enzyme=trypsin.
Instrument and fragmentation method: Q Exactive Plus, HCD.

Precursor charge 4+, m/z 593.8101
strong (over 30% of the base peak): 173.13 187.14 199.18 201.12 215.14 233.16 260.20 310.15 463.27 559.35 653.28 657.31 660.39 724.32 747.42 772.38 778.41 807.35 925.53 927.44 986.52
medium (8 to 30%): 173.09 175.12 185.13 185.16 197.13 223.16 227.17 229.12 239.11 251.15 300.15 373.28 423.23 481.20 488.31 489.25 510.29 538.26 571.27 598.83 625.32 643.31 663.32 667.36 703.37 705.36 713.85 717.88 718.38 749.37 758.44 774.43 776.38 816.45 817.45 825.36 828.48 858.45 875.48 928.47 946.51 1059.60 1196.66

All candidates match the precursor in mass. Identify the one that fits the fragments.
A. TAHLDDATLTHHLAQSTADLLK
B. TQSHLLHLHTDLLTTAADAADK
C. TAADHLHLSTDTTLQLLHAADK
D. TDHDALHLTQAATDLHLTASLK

A
The counts of b and y ions that match are 25 for A, 2 for B, 1 for C and 3 for D.

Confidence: 0.99
Labelled peaks: 173.09: b2; 185.13: int. LA; 187.14: y3++; 197.13: int. TL-H2O; 199.18: int. LL-CO; 201.12: int. LD-CO; 215.14: int. TL; 223.16: int. HL-CO; 227.17: int. LL; 229.12: int. LD; 239.11: int. TH; 251.15: int. HL; 260.20: y2; 300.15: int. ADL; 310.15: b3; 373.28: y3; 423.23: b4; 481.20: int. HLDD; 488.31: y4; 489.25: int. LTHH; 538.26: b5; 559.35: y5; 598.83: y11++; 653.28: b6; 657.31: b12++; 660.39: y6; 667.36: y12++; 713.85: b13++; 717.88: y13++; 718.38: y13++ isotope; 724.32: b7; 747.42: y7; 749.37: b14++; 774.43: y14++; 807.35: b8-H2O; 825.36: b8; 858.45: y8-NH3; 875.48: y8; 946.51: y9; 1059.60: y10; 1196.66: y11